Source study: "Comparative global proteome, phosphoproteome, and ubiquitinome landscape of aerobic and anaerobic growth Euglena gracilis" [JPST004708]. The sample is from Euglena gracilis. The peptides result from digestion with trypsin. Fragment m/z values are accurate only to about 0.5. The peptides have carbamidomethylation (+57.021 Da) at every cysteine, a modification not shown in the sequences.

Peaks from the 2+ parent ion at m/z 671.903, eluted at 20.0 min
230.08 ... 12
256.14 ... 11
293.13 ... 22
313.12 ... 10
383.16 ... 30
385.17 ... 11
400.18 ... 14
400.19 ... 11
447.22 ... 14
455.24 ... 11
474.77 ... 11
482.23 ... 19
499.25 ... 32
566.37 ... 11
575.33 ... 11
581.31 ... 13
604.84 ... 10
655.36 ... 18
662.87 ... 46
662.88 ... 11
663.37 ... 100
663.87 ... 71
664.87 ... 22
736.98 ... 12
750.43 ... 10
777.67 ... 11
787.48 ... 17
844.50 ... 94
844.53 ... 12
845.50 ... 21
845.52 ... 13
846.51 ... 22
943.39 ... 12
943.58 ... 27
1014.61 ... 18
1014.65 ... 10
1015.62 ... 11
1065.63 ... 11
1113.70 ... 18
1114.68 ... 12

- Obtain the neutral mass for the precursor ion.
  1341.791 Da, which is the difference m/z − 1.00728 multiplied by 2.

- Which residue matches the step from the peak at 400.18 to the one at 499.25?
  The gap comes to 99.07. The residue that fits is valine (V), residue mass 99.07.

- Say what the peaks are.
  y4+ = 447.22, y5+ = 575.33, y7+ = 787.48, y8+ = 844.50, y9+ = 943.58, y10+ = 1014.61, y11+ = 1113.70, b2+ = 230.08, b4+ = 400.18, b5+ = 499.25, b7+ = 655.36, b4-NH3+ = 383.16, b5-NH3+ = 482.23, b8-H2O+ = 750.43, b11-NH3+ = 1065.63, parent-H2O++ = 662.87, parent-NH3++ = 663.87, y11+ isotope = 1114.68

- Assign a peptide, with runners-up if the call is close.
  QTVAVGVIKSVNK
ID confidence: 0.99

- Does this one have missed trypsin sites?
  It contains 1, located after K9.

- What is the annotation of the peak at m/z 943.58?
  What appears at m/z 943.58 is y9+, namely the last 9 residues (VGVIKSVNK), charge 1+.

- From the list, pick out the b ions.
  b2, b4, b5 and b7.